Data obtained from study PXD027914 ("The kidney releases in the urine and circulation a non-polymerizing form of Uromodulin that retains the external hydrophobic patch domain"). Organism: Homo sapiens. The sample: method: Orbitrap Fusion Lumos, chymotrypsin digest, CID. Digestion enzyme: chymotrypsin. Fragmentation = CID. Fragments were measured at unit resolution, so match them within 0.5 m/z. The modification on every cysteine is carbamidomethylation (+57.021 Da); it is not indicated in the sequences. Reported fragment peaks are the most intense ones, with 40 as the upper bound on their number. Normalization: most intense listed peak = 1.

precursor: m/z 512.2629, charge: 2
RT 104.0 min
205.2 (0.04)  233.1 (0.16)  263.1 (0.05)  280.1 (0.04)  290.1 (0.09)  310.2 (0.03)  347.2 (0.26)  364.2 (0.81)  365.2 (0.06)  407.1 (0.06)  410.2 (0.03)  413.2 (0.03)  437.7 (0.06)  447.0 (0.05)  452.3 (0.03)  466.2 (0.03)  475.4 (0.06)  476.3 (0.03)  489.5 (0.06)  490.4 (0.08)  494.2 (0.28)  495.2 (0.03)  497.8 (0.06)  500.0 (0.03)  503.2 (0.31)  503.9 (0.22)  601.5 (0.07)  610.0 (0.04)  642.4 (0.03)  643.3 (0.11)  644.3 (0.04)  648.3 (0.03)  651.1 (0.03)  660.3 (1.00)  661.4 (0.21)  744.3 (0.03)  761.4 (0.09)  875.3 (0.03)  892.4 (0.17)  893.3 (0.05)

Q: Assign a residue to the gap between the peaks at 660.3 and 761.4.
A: The step is 101.1; threonine (T) has residue mass 101.0 and matches it.

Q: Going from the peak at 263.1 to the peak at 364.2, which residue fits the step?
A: The gap comes to 101.1. The residue that fits is threonine (T), residue mass 101.0.

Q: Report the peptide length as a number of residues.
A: Number of residues: 9.

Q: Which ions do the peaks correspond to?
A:
660.3 → b6+
364.2 → y3+
503.2 → precursor-H2O++
661.4 → b6+ M+1
892.4 → b8+
643.3 → b6-NH3+
761.4 → b7+
365.2 → y3+ M+1
893.3 → b8+ M+1
263.1 → y2+
644.3 → b6-NH3+ M+1
642.4 → b6-H2O+
875.3 → b8-NH3+
648.3 → y6+
744.3 → b7-NH3+

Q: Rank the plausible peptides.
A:
#1 VFENGITML (confidence 99%)

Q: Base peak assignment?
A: m/z 660.3 is identified as b6+, representing the first 6 residues (VFENGI), charge 1+.